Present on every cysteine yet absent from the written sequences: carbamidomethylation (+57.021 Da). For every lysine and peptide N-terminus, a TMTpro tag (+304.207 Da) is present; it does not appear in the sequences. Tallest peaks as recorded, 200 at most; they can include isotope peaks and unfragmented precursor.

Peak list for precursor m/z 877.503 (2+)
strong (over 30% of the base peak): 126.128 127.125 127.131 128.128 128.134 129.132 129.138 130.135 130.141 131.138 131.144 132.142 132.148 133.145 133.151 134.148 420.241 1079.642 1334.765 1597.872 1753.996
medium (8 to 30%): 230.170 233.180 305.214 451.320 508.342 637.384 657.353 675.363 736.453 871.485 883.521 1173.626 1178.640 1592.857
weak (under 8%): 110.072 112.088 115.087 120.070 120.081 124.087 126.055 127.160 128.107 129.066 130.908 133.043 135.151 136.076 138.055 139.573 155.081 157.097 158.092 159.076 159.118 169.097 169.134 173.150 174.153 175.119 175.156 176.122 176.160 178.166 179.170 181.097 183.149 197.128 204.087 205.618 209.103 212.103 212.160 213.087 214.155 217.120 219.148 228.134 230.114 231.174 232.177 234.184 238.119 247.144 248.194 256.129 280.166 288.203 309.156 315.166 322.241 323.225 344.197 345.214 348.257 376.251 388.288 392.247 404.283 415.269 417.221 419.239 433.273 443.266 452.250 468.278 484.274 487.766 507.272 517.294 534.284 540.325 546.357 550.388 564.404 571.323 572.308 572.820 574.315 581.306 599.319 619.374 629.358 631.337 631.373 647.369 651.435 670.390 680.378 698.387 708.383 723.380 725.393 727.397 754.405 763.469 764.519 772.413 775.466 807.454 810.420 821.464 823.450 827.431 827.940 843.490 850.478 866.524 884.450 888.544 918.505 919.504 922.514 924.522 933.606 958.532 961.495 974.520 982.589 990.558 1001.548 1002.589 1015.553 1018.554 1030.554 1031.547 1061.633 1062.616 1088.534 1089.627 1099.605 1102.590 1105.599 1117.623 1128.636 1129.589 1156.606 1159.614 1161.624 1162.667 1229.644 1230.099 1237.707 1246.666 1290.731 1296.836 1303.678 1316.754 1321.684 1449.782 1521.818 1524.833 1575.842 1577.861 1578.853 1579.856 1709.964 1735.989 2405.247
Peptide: DPGTPVFVEGK
Confidence: 99%
Mods: only the fixed ones | Molecular formula: C68[13C]14H130N14[15N]4O23 | Bond coverage: 10 of 10 | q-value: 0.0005 | Neutral mass: 1752.991 Da | Order not fixed by the main ion series: none
Peak assignments:
  120.081 immonium F
  126.128 tag reporter
  127.125 tag reporter
  127.131 tag reporter
  128.128 tag reporter
  128.134 tag reporter
  129.132 tag reporter
  129.138 tag reporter
  130.135 tag reporter
  130.141 tag reporter
  131.138 tag reporter
  131.144 tag reporter
  132.142 tag reporter
  132.148 tag reporter
  133.145 tag reporter
  133.151 tag reporter
  134.148 tag reporter
  135.151 tag reporter
  155.081 PG internal
  159.076 GT internal
  169.134 PV-CO internal
  197.128 PV internal
  219.148 VF-CO internal
  238.119 PGT-H2O internal
  247.144 VF internal
  256.129 PGT internal
  305.214 intact tag
  344.197 PVF internal
  392.247 a1
  420.241 b1
  443.266 PVFV internal
  451.320 y1
  452.250 PGTPV internal
  508.342 y2
  517.294 b2
  540.325 y7(2+)
  572.308 PVFVE internal
  574.315 b3
  599.319 PGTPVF internal
  619.374 y3-H2O
  637.384 y3
  647.369 a4
  657.353 b4-H2O
  675.363 b4
  736.453 y4
  754.405 b5-H2O
  772.413 b5
  843.490 a6
  871.485 b6
  883.521 y5
  982.589 y6
  990.558 a7
  1018.554 b7
  1061.633 y7-H2O
  1062.616 y7-NH3
  1079.642 y7
  1089.627 a8
  1099.605 b8-H2O
  1117.623 b8
  1237.707 y9
  1246.666 b9
  1303.678 b10
  1316.754 y10-H2O
  1334.765 y10
  1753.996 parent

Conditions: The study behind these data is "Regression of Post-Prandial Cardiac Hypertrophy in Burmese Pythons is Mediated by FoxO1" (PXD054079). The sample is from Python bivittatus. Sample details: material: heart ventricle tissue; mixed: pooled feeding timepoints (TMT multiplex). The protease used was trypsin. MS instrument: Q Exactive HF-X. Where isotope peaks gave a fragment's charge, it was converted to its singly charged m/z.